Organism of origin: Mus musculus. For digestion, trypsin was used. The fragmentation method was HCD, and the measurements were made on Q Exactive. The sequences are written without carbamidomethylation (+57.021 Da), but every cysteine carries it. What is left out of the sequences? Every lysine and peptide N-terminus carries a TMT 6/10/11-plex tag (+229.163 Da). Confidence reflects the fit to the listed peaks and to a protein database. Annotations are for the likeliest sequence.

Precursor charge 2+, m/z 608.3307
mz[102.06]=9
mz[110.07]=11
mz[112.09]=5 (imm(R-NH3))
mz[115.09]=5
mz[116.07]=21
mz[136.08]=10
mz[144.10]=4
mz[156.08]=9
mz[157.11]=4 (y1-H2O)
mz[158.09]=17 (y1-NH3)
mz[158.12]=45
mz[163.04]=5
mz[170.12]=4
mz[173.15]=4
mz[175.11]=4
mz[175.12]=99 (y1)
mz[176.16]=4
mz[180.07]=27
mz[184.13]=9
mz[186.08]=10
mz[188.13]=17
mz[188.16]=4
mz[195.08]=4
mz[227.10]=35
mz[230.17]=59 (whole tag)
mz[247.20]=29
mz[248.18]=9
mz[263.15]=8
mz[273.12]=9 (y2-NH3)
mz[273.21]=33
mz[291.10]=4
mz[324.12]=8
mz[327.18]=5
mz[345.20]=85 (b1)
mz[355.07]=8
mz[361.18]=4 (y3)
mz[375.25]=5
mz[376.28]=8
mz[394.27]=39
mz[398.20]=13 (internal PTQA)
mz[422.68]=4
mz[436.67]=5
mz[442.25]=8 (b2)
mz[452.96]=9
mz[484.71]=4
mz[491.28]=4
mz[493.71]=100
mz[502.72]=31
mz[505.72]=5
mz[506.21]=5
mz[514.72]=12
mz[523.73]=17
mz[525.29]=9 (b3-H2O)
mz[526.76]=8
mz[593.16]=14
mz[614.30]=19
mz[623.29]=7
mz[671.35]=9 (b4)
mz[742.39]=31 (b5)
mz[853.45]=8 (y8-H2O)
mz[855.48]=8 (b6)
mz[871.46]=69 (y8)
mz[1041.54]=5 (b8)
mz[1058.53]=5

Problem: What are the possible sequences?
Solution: {"DPTQAIADR": "99%"}

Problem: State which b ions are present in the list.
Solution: b1, b2, b4, b5, b6 and b8.

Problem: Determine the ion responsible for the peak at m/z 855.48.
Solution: m/z 855.48 is assigned as b6, that is, the first 6 residues (DPTQAI), charge 1+.